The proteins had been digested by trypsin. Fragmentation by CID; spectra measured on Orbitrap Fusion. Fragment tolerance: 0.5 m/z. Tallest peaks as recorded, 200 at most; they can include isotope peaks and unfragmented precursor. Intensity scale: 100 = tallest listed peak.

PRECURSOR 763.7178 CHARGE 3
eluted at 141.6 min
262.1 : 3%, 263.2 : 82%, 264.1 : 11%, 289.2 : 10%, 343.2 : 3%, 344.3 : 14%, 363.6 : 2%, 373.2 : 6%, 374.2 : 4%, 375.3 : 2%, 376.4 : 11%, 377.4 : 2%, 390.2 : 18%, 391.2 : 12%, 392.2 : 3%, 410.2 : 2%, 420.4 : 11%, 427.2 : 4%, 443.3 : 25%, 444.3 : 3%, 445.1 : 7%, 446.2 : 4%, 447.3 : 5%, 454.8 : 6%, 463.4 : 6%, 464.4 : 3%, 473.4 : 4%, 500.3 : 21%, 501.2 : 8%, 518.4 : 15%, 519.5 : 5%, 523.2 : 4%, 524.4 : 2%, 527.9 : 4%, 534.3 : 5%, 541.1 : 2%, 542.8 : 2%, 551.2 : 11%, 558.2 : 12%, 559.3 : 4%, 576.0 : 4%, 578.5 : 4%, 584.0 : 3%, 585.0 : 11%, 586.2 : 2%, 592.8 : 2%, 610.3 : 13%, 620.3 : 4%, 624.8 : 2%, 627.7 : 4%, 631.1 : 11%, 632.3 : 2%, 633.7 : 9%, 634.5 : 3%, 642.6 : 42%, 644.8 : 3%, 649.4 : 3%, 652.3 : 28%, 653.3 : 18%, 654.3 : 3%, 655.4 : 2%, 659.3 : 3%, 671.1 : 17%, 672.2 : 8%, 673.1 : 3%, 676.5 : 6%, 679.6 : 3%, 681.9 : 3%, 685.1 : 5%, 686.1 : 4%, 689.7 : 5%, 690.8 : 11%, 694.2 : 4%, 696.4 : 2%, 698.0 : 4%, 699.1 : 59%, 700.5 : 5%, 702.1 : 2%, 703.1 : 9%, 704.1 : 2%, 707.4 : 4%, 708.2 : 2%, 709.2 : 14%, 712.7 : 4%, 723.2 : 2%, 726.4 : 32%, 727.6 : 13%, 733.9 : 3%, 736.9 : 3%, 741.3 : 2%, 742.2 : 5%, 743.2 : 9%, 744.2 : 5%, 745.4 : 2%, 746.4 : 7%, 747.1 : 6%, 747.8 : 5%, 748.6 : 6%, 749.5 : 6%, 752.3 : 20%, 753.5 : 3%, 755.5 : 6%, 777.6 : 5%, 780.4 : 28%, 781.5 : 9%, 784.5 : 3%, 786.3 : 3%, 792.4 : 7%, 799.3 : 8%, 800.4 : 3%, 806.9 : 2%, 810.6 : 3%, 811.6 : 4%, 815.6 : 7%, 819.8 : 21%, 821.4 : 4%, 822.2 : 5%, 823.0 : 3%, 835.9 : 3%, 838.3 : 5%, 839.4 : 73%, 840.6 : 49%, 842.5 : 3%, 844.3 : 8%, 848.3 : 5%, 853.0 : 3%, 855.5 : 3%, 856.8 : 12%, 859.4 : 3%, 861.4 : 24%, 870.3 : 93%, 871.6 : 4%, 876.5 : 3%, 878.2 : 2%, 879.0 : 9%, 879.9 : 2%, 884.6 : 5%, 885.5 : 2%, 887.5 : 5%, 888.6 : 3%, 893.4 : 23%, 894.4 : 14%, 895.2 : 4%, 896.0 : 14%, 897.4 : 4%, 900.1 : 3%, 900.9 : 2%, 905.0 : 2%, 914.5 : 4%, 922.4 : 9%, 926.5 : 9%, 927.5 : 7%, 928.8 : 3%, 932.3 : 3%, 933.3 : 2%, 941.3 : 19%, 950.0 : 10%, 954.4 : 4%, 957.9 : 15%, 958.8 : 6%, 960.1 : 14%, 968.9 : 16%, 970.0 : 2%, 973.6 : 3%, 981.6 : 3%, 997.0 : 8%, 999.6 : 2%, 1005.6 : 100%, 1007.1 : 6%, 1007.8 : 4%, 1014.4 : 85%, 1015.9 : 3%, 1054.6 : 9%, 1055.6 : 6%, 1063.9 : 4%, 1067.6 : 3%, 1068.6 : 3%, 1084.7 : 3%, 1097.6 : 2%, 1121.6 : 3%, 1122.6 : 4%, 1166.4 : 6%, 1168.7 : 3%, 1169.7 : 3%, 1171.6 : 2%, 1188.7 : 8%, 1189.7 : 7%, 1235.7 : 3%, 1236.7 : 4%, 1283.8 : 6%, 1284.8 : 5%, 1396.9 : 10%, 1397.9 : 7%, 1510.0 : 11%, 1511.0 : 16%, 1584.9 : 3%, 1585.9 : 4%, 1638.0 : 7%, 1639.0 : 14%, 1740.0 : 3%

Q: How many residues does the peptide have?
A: Number of residues: 18.

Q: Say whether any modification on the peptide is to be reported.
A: Yes. To be listed: a TMT 6/10/11-plex tag on the N-terminus and carbamidomethylation on C15.

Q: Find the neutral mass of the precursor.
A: Take the m/z, subtract 1.00728, multiply what remains by 3, and you get 2288.132 Da.

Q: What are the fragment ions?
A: y2 +PF 263.2, y3 +Q 391.2, y4 +C[Carbamidomethyl] 551.2, y5 +T 652.3, y6 +Q 780.4, y7 +L 893.4, y9 +DL 1121.6, b1 +[TMT6plex]-N 344.3, b2 +V 443.3, b3 +G 500.3, b5 +PE 726.4, b6 +I 839.4, b6++ 420.4, b7 +S 926.5, b8 +Q 1054.6, b9++ +N 585.0, b10++ +D 642.6, b11 +L 1396.9, b11++ 699.1, b13++ +LQ 819.8, b14++ +T 870.3, b15++ +C[Carbamidomethyl] 950.0, b16++ +Q 1014.4, y3 13C 392.2, b2 13C 444.3, b3 13C 501.2, b5 13C 727.6, y6 13C 781.5, b6 13C 840.6, y7 13C 894.4, b8 13C 1055.6, b11 13C 1397.9

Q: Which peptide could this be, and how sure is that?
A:
  [TMT6plex]-NVGPEISQNDLLQTC[Carbamidomethyl]QPF | 99%

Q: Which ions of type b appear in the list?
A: b1, b2, b3, b5, b6, b7, b8, b9, b10, b11, b13, b14, b15 and b16.

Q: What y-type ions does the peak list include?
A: y2, y3, y4, y5, y6, y7 and y9.